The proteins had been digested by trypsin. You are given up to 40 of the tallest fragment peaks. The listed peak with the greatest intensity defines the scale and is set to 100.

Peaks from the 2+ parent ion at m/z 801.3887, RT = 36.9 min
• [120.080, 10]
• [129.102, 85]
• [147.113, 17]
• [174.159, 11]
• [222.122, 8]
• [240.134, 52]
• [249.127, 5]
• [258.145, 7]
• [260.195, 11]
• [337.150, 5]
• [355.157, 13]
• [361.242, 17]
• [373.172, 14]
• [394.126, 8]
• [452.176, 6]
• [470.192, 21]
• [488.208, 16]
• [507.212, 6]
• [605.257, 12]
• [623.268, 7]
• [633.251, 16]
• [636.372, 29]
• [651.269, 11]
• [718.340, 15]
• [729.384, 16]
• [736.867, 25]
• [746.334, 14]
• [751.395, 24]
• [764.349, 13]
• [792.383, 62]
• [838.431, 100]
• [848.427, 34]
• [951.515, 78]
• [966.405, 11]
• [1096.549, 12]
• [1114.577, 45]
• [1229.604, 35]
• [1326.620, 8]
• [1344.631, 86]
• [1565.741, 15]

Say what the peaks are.
120.080 is F immonium; 129.102 is y1-H2O; 147.113 is y1; 240.134 is b2-H2O; 258.145 is b2; 260.195 is y2; 355.157 is b3-H2O; 361.242 is y3; 373.172 is b3; 394.126 is int. DDY; 470.192 is b4-H2O; 507.212 is int. DDYL; 623.268 is a5; 633.251 is b5-H2O; 636.372 is y5; 651.269 is b5; 736.867 is y12^2; 746.334 is b6-H2O; 751.395 is y6; 764.349 is b6; 792.383 is prec-H2O^2; 838.431 is y7; 951.515 is y8; 966.405 is b8; 1114.577 is y9; 1229.604 is y10; 1326.620 is y11-H2O; 1344.631 is y11

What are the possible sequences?
EKDDYLSDFQTLK, probability 0.99

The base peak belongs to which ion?
m/z 838.431 is identified as y7, representing the last 7 residues (SDFQTLK), charge 1+.